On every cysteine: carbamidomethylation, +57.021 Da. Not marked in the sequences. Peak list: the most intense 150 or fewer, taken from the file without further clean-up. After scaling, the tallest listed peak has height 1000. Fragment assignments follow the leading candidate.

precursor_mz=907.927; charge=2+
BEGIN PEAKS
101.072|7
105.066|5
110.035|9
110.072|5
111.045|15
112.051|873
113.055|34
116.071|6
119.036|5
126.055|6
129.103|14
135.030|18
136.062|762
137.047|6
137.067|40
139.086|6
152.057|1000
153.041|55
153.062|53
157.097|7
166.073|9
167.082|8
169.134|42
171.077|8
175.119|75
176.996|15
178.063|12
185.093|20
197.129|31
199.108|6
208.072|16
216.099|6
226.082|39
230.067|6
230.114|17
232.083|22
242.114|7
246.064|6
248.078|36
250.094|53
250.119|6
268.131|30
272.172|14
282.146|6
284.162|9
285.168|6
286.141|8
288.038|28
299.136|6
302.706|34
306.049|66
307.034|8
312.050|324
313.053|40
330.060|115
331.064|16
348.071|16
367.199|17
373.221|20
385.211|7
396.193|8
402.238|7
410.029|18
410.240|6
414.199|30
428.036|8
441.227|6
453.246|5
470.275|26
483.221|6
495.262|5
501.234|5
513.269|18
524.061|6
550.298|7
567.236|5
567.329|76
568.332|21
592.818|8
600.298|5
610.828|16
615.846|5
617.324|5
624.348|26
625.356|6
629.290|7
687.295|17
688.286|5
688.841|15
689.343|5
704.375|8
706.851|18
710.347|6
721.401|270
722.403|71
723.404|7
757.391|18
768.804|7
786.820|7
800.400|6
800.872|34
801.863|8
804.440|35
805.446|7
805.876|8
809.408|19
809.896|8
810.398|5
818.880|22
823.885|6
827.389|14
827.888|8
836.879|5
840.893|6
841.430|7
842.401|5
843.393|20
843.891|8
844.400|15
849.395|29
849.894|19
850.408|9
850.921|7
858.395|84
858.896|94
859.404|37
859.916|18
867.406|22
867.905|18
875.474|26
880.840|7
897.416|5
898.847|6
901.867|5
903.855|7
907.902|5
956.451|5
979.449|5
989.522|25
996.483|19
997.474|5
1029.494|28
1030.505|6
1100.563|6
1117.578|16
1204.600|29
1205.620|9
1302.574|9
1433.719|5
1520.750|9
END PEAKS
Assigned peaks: 175.119 = y1, 373.221 = y3, 470.275 = y4, 567.329 = y5, 624.348 = y6, 721.401 = y7, 858.395 = y16++, 197.129 = b2, 284.162 = b3, 385.211 = b4, 513.269 = b5, 600.298 = b6, 842.401 = b8, 453.246 = y4-NH3, 550.298 = y5-NH3, 704.375 = y7-NH3, 804.440 = y8-H3PO4, 875.474 = y9-H3PO4, 989.522 = y10-H3PO4, 1117.578 = y11-H3PO4, 1204.600 = y12-H3PO4, 1433.719 = y14-H3PO4, 1520.750 = y15-H3PO4, 800.872 = y15-H2O++, 809.408 = y16-H3PO4++, 849.395 = y16-H2O++, 367.199 = b4-H2O, 495.262 = b5-H2O, 710.347 = b7-H2O, 996.483 = b10-H3PO4, 169.134 = a2, 101.072 = Imm-Q, 568.332 = y5 13C, 625.356 = y6 13C, 722.403 = y7 13C, 723.404 = y7 13C2, 805.446 = y8-H3PO4 13C, 849.894 = y16-H2O++ 13C, 858.896 = y16++ 13C, 859.404 = y16++ 13C2
Candidate peptides:
* VPSTQSQNAT(+79.97)PGPPPTR: secure, 99%
Modified residues: phosphorylation on T10; Calculated mass: 1813.8360 Da; Cleavages seen: 13 of 16; Protein match: Uncharacterized protein (NCU06851, Q1K8K3); Location: 500-516; Observed mass: 1813.839 Da; Residues the ladder does not order: Q7-N8, A9-T10, P15-T16

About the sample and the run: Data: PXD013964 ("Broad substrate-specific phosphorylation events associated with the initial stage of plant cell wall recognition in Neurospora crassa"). Species of origin: Neurospora crassa. Sample conditions: strain: FGSC 2489; genotype: wild type; medium: Vogel's salts, pre-grown on 2% sucrose; treatment: D-galacturonic acid + L-rhamnose; dose: 1 mM each; time: 2 minute; extract: IMAC phosphopeptide enrichment. Digest: trypsin. Acquisition instrument: Q Exactive.